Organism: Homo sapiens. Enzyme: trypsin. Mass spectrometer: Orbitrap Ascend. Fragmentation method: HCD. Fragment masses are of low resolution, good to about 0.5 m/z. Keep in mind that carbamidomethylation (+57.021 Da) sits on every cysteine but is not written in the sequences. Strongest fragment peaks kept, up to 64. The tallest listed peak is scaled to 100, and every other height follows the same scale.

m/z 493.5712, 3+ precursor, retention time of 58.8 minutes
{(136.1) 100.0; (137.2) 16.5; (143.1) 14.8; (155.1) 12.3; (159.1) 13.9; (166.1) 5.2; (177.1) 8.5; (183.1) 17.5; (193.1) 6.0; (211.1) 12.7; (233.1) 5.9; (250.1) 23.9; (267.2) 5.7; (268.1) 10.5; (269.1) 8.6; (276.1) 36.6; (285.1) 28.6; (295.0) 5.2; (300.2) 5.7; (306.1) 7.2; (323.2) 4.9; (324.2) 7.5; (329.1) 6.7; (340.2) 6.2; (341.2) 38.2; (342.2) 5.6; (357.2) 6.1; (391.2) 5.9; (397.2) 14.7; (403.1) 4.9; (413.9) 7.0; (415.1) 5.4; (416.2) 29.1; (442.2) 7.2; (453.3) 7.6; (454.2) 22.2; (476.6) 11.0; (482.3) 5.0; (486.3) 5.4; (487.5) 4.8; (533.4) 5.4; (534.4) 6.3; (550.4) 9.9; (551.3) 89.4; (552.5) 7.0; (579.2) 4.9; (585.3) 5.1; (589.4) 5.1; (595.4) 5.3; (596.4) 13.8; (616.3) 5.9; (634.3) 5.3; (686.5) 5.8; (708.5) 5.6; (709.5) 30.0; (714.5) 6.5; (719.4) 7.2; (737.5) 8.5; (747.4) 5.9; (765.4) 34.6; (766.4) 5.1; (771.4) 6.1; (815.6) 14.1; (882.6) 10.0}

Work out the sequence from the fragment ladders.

Since the precursor at m/z 493.5712 has charge 3+, its neutral mass is 1477.692 Da.

y series, reading in from the C-terminus, initial value water plus a proton (19.018):
y 155.1: +136.1 = a gap, not read here
y 341.2: +186.1 = W
y 454.2: +113.0 = L/I
y 551.3: +97.1 = P
y 714.5: +163.2 = Y
y 771.4: +56.9 = G
Final y -> MH+: 707.3 = a gap, not read here

In the b series, reading runs from the N-terminus and begins at a proton (1.007):
b2 285.1: +284.1 = a gap consistent with F + H, or H + M(+15.99), or K/Q + R
b3 416.2: +131.1 = M
b4 579.2: +163.0 = Y
b 765.4: +186.2 = a gap consistent with W, or A + D, or E + G, or S + V

Across the two ladders, b 579.2 to the complement of y 771.4: 129.1 = E

These singly charged ions give only part of the sequence: (284.1 Da)MYEGYPLW(136.1 Da). Leu and Ile weigh the same, so both are written L.

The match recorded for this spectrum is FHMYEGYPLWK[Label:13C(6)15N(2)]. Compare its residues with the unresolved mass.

FH accounts for the 284.1 gap (calc. 284.127).
K[Label:13C(6)15N(2)] accounts for the 136.1 gap (calc. 136.109).
The peptide's calculated mass is 1477.694 Da.

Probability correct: 0.99
Assignments:
* 136.1 = imm. Y
* 143.1 = b2++
* 155.1 = y1
* 159.1 = imm. W
* 267.2 = b2-H2O
* 276.1 = y4++
* 285.1 = b2
* 324.2 = y2-NH3
* 341.2 = y2
* 416.2 = b3
* 454.2 = y3
* 551.3 = y4
* 552.5 = y4 M+1
* 579.2 = b4
* 714.5 = y5
* 765.4 = b6
* 766.4 = b6 M+1
* 771.4 = y6